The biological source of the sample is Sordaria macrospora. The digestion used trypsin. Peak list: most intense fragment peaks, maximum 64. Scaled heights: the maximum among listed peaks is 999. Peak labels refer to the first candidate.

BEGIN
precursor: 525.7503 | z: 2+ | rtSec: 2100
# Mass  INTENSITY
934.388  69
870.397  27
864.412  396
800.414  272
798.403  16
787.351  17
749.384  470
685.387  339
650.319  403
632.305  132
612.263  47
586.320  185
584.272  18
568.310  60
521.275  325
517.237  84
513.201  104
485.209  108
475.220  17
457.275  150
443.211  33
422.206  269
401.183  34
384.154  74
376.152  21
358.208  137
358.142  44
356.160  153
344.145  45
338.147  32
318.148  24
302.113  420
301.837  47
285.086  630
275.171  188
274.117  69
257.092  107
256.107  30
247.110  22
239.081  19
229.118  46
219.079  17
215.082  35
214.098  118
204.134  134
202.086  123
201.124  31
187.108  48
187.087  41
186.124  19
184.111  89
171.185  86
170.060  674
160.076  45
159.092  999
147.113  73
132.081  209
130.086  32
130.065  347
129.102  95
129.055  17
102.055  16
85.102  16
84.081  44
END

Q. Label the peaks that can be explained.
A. 147.11 = y(1) +K, 204.13 = y(2) +G, 275.17 = y(3) +A, 422.21 = y(4) +M[Oxidation], 521.28 = y(5) +V, 650.32 = y(6) +E, 749.38 = y(7) +V, 864.41 = y(8) +D, 302.11 = b(2) +WD, 401.18 = b(3) +V, 129.10 = y(1)-H2O, 130.09 = y(1)-NH3, 186.12 = y(2)-H2O, 187.11 = y(2)-NH3, 358.21 = y(4)-CH4SO, 457.28 = y(5)-CH4SO, 586.32 = y(6)-CH4SO, 632.31 = y(6)-H2O, 685.39 = y(7)-CH4SO, 800.41 = y(8)-CH4SO, 274.12 = a(2), 517.24 = p-NH3(2+), 201.12 = int(VE-CO), 219.08 = int(M[Oxidation]A), 229.12 = int(VE), 247.11 = int(VM[Oxidation]), 318.15 = int(VM[Oxidation]A), 344.15 = int(DVE), 358.14 = int(EVM[Oxidation]-H2O), 376.15 = int(EVM[Oxidation]), 443.21 = int(DVEV), 475.22 = int(VEVM[Oxidation]), 84.08 = imm. K-NH3, 102.06 = imm. E, 159.09 = imm. W

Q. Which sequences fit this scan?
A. WDVEVM[Oxidation]AGK (secure)